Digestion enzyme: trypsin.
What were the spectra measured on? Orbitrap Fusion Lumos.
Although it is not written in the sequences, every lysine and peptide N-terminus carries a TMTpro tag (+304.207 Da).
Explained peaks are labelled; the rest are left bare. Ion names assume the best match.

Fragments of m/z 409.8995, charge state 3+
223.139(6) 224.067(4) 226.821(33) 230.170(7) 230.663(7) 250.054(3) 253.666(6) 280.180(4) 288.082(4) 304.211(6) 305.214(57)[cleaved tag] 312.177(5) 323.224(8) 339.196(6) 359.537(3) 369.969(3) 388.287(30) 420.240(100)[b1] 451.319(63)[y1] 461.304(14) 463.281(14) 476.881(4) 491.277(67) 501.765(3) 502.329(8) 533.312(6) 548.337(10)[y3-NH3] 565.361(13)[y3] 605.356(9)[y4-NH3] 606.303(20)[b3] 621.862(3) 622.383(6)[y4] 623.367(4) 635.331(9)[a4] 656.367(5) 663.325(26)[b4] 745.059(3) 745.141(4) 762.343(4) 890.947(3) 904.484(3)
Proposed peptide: DEGGGGK
Confidence in the match: 0.90
Elemental formula: C39[13C]14H88N10[15N]4O18
Backbone bonds with an ion: 4 of 6
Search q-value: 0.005
Stretches of unproven order: E2-G3